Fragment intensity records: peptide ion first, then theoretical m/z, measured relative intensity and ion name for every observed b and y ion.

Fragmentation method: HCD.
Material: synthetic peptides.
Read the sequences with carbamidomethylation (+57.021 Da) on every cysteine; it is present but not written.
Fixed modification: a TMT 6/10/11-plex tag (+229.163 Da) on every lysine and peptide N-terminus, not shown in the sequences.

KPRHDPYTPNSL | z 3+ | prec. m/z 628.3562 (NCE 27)
#1 110.07 / 1 (Imm-H)
#2 132.10 / 5 (y1)
#3 219.13 / 22 (y2)
#4 294.22 / 3 (b1++)
#5 333.18 / 2 (y3)
#6 430.23 / 53 (y4)
#7 489.32 / 3 (b4++)
#8 531.28 / 8 (y5)
#9 546.84 / 86 (b5++)
#10 595.36 / 2 (b6++)
#11 676.90 / 22 (b7++)
#12 727.42 / 100 (b8++)
#13 791.39 / 16 (y7)
#14 832.97 / 51 (b10++)
#15 876.48 / 11 (b11++)

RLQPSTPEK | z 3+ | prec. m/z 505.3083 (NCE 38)
#1 193.64 / 1 (b1++)
#2 301.69 / 9 (y3++)
#3 314.21 / 4 (b3++)
#4 362.74 / 2 (b4++)
#5 376.28 / 9 (y1)
#6 386.27 / 2 (b1)
#7 406.25 / 6 (b5++)
#8 444.26 / 1 (y6++)
#9 456.78 / 5 (b6++)
#10 505.30 / 100 (b7++)
#11 569.82 / 2 (b8++)
#12 602.37 / 21 (y3)
#13 627.41 / 2 (b3)
#14 703.42 / 3 (y4)
#15 790.45 / 1 (y5)
#16 811.50 / 1 (b5)
#17 887.50 / 2 (y6)
#18 912.55 / 2 (b6)

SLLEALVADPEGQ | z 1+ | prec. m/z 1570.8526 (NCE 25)
#1 317.20 / 1 (b1)
#2 430.19 / 2 (y4)
#3 430.29 / 2 (b2)
#4 543.37 / 4 (b3)
#5 545.22 / 1 (y5)
#6 672.41 / 9 (b4)
#7 743.45 / 12 (b5)
#8 828.41 / 2 (y8)
#9 856.53 / 28 (b6)
#10 955.60 / 42 (b7)
#11 1026.64 / 26 (b8)
#12 1141.67 / 100 (b9)
#13 1367.76 / 6 (b11)
#14 1424.78 / 2 (b12)